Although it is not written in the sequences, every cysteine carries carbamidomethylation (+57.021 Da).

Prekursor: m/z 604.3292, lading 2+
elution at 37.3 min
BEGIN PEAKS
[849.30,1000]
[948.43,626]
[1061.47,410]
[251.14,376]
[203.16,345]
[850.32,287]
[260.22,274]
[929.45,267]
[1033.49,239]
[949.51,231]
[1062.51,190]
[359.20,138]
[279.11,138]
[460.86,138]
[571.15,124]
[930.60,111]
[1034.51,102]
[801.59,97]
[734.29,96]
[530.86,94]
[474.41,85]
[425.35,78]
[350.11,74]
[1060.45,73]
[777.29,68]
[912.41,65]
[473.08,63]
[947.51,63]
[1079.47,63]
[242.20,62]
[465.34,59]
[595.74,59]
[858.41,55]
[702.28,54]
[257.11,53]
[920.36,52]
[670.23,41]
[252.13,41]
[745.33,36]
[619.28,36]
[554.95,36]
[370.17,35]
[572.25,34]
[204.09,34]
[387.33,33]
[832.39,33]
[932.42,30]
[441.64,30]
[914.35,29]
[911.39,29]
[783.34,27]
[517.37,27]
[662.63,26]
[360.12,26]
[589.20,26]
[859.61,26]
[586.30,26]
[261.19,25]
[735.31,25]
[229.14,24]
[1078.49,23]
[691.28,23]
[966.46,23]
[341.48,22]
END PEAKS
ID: FMALRDDVLK (99%)
Modifications: none
Chemical formula: C54H90N14O15S
Theoretical neutral mass: 1206.6431 Da
Matched intensity: 73%
Bonds covered: 9 of 9
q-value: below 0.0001
From protein: Isoleucine--tRNA ligase (ileS, Q45477)
Location: 802-811
Order not fixed by the main ion series: none
What each peak is:
  260.22 y2
  359.20 y3
  589.20 y5
  745.33 y6
  858.41 y7
  929.45 y8
  465.34 y8^2
  1060.45 y9
  530.86 y9^2
  279.11 b2
  350.11 b3
  619.28 b5
  734.29 b6
  849.30 b7
  948.43 b8
  1061.47 b9
  242.20 y2-18
  571.15 y5-18
  911.39 y8-18
  912.41 y8-17
  832.39 b7-17
  251.14 a2
  1033.49 a9
  360.12 y3 M+1
  735.31 b6 M+1
  850.32 b7 M+1
  859.61 y7 M+1
  930.60 y8 M+1
  949.51 b8 M+1
  1062.51 b9 M+1

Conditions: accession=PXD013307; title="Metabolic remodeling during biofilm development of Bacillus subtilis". organism=Bacillus subtilis subsp. subtilis NCIB 3610 = ATCC 6051 = DSM 10. Sample conditions: strain: NCIB 3610; material: pellicle biofilm cells; time: 28 h. Protein digestion was performed with trypsin. Acquired with HCD fragmentation. Expect fragment mass errors of up to 0.5 m/z.